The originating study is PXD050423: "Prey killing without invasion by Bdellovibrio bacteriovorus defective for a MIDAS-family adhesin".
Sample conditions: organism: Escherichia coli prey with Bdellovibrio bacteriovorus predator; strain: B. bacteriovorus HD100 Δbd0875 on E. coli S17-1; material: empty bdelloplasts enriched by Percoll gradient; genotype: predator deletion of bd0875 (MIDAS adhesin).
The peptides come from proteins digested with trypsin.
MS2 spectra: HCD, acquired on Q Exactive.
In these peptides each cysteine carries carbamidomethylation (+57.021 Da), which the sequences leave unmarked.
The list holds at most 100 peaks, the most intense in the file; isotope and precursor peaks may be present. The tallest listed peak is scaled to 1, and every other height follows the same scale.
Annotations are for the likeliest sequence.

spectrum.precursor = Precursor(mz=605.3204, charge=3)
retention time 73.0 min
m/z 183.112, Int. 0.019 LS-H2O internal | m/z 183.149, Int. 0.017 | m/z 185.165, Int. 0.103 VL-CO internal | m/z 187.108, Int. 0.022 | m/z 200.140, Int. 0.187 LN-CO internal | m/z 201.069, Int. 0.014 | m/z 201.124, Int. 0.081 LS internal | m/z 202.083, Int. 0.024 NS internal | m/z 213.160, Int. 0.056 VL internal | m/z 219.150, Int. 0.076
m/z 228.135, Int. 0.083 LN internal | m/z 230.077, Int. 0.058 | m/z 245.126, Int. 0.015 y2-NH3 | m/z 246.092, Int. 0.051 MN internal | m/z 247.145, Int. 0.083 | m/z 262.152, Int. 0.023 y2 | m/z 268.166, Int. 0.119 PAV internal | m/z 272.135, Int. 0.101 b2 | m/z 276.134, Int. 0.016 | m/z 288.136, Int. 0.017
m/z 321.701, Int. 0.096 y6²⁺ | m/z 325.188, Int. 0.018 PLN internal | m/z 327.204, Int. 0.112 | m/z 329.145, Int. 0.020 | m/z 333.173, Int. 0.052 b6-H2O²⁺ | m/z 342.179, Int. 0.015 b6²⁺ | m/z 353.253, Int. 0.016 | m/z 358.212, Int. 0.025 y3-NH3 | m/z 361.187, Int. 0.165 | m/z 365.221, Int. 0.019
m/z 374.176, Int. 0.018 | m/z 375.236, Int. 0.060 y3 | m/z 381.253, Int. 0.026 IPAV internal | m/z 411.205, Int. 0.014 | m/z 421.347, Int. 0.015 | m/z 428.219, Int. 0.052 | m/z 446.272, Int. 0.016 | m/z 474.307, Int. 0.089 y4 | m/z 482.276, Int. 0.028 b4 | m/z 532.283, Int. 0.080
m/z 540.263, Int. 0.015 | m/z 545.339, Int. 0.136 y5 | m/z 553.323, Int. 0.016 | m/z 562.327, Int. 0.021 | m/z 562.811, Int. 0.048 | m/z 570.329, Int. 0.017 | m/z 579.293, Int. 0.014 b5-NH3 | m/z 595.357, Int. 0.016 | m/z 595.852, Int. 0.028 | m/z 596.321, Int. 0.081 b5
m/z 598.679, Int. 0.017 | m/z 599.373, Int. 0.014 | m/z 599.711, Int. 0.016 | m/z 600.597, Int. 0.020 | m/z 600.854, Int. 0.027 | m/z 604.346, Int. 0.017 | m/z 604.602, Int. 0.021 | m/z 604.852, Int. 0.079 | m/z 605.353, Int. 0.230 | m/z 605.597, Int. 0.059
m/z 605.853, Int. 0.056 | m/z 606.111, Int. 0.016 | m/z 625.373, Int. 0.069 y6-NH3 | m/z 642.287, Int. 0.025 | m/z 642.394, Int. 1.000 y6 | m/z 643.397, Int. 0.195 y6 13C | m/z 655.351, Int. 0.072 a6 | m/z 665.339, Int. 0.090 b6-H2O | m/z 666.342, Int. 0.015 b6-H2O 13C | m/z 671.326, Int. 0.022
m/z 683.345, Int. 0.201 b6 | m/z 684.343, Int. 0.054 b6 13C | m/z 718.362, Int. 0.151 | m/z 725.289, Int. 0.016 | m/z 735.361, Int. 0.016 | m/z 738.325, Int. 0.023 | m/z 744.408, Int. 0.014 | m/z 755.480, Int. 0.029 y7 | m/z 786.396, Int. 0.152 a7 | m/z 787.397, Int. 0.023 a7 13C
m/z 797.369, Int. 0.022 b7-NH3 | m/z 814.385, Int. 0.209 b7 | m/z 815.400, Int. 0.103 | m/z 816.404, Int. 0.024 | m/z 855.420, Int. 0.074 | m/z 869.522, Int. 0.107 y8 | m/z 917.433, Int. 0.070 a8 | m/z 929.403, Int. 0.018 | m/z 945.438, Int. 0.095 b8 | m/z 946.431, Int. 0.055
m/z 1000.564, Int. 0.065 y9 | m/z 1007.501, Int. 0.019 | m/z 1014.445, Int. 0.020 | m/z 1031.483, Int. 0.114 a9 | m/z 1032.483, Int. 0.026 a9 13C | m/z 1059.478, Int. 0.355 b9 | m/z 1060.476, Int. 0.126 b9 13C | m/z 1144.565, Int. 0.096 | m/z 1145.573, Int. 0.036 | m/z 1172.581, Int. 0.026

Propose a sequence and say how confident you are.
RDPLNSMMNIPAVLSR
P(correct): 0.99
Probable co-eluting peptide: NDVEWLGFHWSGNVR [z=3] - 230.08 is b2 | 329.15 is b3 | 532.28 is y5 | 718.36 is y6 | 855.42 is y7